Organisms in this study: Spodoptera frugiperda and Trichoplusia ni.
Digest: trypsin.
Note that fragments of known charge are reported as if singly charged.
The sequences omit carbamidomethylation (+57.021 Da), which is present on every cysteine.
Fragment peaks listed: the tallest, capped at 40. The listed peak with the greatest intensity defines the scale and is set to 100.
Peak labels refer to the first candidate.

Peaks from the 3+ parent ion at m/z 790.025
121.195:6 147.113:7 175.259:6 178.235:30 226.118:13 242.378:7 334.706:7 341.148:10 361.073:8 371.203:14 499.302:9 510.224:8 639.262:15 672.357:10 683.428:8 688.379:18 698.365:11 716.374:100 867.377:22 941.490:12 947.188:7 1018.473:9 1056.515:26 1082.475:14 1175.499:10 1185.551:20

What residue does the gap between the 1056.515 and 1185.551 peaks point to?
Gap: 129.036 | Match: glutamate (E) | Residue mass: 129.043

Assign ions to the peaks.
ion	m/z
y1	147.113
b4-NH3 2+	226.118
internal PQD	341.148
b3	371.203
y4	510.224
y5	639.262
a6	688.379
b6-H2O	698.365
b6	716.374
y7	867.377
b8	941.490
y9-CH4SO	1018.473
b9	1056.515
y9	1082.475
b10	1185.551

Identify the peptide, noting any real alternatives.
#1 DVRPFTPQDETSQDIEM[Oxidation]ESK: 0.99

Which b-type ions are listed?
b3, b6, b8, b9 and b10.

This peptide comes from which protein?
Microtubule-associated protein 1A-like (LOC113508695, A0A7E5X2Y6, Trichoplusia ni), residues 898 to 917.

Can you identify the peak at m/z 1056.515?
Identity of m/z 1056.515: b9 - the first 9 residues (DVRPFTPQD), charge 1+.

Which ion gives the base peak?
m/z 716.374, ion b6, the first 6 residues (DVRPFT), charge 1+.